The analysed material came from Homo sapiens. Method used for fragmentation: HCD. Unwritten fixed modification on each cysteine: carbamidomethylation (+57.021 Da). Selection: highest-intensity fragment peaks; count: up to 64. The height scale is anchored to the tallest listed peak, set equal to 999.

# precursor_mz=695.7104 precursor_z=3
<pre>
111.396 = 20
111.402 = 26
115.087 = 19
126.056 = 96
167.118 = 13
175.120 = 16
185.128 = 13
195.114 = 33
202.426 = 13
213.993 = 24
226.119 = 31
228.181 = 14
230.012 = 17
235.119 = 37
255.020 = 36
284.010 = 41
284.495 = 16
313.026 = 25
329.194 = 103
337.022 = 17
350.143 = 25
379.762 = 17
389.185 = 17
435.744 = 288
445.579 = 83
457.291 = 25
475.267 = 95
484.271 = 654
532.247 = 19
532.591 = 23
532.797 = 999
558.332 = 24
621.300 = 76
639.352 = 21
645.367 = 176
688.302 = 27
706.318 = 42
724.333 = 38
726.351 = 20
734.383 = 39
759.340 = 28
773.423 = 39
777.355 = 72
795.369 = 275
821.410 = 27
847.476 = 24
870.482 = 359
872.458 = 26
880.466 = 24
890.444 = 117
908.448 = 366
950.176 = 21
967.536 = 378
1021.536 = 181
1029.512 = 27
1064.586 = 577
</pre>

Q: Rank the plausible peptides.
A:
1. SSPHDSIAIIPPPQSTKPGR: 99%

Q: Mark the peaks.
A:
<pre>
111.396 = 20 unassigned
111.402 = 26 unassigned
115.087 = 19 unassigned
126.056 = 96 unassigned
167.118 = 13 int(PP-CO)
175.120 = 16 y1
185.128 = 13 int(IA)
195.114 = 33 int(PP)
202.426 = 13 unassigned
213.993 = 24 unassigned
226.119 = 31 int(PQ)
228.181 = 14 unassigned
230.012 = 17 unassigned
235.119 = 37 int(PH)
255.020 = 36 unassigned
284.010 = 41 unassigned
284.495 = 16 unassigned
313.026 = 25 unassigned
329.194 = 103 y3
337.022 = 17 unassigned
350.143 = 25 unassigned
379.762 = 17 unassigned
389.185 = 17 b8-H2O++
435.744 = 288 y8++
445.579 = 83 unassigned
457.291 = 25 y4
475.267 = 95 y9-H2O++
484.271 = 654 y9++
532.247 = 19 unassigned
532.591 = 23 unassigned
532.797 = 999 y10++
558.332 = 24 y5
621.300 = 76 int(PHDSIA)
639.352 = 21 int(PPQSTK)
645.367 = 176 y6
688.302 = 27 unassigned
706.318 = 42 b7-H2O
724.333 = 38 b7
726.351 = 20 unassigned
734.383 = 39 unassigned
759.340 = 28 unassigned
773.423 = 39 y7
777.355 = 72 b8-H2O
795.369 = 275 b8
821.410 = 27 unassigned
847.476 = 24 unassigned
870.482 = 359 y8
872.458 = 26 unassigned
880.466 = 24 unassigned
890.444 = 117 b9-H2O
908.448 = 366 b9
950.176 = 21 unassigned
967.536 = 378 y9
1021.536 = 181 b10
1029.512 = 27 unassigned
1064.586 = 577 y10
</pre>

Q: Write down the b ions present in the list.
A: b7, b8, b9 and b10.